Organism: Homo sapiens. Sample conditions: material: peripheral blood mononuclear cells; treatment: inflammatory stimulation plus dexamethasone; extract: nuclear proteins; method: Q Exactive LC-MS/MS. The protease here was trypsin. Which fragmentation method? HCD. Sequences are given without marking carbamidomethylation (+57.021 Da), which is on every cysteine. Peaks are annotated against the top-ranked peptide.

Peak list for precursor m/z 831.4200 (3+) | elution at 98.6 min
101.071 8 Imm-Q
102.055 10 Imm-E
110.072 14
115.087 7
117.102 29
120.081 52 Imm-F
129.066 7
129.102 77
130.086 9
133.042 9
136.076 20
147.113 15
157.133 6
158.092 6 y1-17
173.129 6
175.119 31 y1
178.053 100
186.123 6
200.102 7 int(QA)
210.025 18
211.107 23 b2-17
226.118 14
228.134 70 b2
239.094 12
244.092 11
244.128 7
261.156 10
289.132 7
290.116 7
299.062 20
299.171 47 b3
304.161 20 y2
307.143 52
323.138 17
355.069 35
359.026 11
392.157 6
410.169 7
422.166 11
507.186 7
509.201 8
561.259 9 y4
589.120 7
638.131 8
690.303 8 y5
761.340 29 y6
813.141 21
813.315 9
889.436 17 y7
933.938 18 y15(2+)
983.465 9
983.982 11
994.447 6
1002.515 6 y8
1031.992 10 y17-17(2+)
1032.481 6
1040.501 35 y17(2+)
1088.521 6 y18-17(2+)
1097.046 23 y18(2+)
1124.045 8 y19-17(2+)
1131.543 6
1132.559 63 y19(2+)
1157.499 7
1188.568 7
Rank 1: VQAINVSSRFEEEIKAEQEER at M+1 [0.90]
Mods: none | Calculated mass: 2490.2350 Da | Explained intensity: 43% | Cleavages seen: 11 of 20 | Protein match: EF-hand domain-containing protein D2 (EFHD2, Q96C19) | Protein's organism: Homo sapiens | Residues whose order the peaks leave open: V1-Q2, N5-V6, S7-E13, Q18-E19